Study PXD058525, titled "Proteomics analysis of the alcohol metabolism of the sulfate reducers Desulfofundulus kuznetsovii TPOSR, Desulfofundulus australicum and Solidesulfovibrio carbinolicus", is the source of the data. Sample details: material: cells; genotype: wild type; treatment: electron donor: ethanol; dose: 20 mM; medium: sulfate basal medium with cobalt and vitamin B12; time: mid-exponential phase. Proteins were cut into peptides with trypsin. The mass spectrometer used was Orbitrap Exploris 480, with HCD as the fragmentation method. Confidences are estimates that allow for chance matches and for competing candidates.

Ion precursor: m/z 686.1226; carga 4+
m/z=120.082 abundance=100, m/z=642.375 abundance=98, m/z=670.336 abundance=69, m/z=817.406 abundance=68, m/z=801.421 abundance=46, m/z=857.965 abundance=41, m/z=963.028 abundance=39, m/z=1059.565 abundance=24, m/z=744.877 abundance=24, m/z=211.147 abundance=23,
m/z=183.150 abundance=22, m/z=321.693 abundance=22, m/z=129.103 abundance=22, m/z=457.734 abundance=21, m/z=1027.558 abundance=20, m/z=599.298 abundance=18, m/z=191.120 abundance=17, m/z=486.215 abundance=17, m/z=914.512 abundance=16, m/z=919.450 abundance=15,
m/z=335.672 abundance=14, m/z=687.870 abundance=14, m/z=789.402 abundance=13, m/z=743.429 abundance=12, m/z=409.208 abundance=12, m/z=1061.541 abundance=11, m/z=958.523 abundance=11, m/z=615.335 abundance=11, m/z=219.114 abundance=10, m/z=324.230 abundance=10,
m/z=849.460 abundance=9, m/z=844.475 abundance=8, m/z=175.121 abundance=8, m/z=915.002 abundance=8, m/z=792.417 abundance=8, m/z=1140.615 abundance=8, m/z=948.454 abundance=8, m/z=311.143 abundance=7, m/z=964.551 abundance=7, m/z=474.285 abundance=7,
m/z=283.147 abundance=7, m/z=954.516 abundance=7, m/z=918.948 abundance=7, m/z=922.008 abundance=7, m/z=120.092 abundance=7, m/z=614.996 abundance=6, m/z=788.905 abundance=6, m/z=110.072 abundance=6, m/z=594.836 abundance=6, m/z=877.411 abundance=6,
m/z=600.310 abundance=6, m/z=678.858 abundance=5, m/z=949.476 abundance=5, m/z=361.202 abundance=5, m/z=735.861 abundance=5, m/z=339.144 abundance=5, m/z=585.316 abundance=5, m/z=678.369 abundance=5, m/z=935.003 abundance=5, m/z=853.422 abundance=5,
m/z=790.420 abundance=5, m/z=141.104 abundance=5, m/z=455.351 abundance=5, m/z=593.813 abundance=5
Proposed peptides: {"HSNFIAFPILLDGEKTNTTPALWR": 0.99}
Chemical formula: C127H193N33O35
Mass error: +10.1 ppm
Matched intensity: 80%
Cleavages seen: 17 of 23
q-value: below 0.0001
Fragment annotation:
- 120.082: F immonium
- 642.375: y5
- 670.336: b6
- 817.406: b7
- 801.421: y14^2+
- 857.965: y15^2+
- 963.028: y17^2+
- 1059.565: y9
- 744.877: y13^2+
- 211.147: internal-PI
- 183.150: internal-PI-CO
- 321.693: y5^2+
- 457.734: b8^2+
- 1027.558: y18-H2O^2+
- 599.298: b5
- 191.120: internal-AF-CO
- 486.215: b4
- 914.512: y16^2+
- 335.672: b6^2+
- 743.429: y6
- 409.208: b7^2+
- 958.523: y8
- 219.114: internal-AF
- 324.230: internal-PIL
- 849.460: y15-NH3^2+
- 844.475: y7
- 175.121: y1
- 792.417: y14-H2O^2+
- 1140.615: b10
- 311.143: a3
- 474.285: y3
- 954.516: y17-NH3^2+
- 110.072: H immonium
- 678.858: y12-NH3^2+
- 361.202: y2
- 339.144: b3
- 678.369: y12-H2O^2+